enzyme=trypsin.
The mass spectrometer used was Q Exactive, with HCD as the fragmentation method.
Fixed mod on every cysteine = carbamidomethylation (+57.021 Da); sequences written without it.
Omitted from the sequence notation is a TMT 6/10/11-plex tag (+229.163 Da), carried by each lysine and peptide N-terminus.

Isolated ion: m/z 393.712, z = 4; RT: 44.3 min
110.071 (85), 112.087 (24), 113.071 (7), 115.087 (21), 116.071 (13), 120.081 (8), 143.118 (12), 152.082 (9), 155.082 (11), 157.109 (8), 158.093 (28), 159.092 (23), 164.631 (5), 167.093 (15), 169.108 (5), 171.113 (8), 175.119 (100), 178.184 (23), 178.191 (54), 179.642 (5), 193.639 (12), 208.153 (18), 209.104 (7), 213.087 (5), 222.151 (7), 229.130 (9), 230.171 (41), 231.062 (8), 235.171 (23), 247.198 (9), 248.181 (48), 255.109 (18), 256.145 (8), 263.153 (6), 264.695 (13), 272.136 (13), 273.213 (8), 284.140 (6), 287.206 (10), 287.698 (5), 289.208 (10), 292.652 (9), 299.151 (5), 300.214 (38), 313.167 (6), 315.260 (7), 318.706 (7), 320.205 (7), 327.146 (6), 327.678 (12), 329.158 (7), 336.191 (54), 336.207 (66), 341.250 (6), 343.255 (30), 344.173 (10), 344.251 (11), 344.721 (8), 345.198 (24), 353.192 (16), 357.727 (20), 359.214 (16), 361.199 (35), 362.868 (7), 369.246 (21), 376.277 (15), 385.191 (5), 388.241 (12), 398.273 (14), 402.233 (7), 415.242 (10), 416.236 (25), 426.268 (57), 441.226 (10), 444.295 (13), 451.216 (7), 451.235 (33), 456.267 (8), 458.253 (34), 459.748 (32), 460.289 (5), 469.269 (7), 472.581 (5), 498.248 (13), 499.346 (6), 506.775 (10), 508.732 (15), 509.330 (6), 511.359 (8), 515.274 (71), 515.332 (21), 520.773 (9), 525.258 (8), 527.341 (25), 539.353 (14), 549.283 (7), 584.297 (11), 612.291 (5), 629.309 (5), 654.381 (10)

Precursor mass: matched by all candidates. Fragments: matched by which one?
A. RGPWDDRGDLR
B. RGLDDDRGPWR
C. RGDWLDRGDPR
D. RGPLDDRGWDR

Result: B, RGLDDDRGPWR. b and y ions with a match: 3 for A, 12 for B, 3 for C and 3 for D.

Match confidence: high, 99%
Marked peaks:
- 175.119: y1
- 361.199: y2
- 458.253: y3
- 515.274: y4
- 336.191: y5^2
- 451.216: y7^2
- 508.732: y8^2
- 193.639: b1^2
- 222.151: b2^2
- 336.207: b4^2
- 451.235: b6^2
- 353.192: b7^3
- 157.109: y1-H2O
- 158.093: y1-NH3
- 344.173: y2-NH3
- 441.226: y3-NH3
- 498.248: y4-NH3
- 327.678: y5-NH3^2
- 385.191: y6-NH3^2
- 426.268: b2-NH3
- 539.353: b3-NH3
- 654.381: b4-NH3
- 520.773: b7-NH3^2
- 549.283: b8-NH3^2
- 329.158: int(DRG)
- 112.087: immonium R-NH3
- 159.092: immonium W
- 230.171: tag ion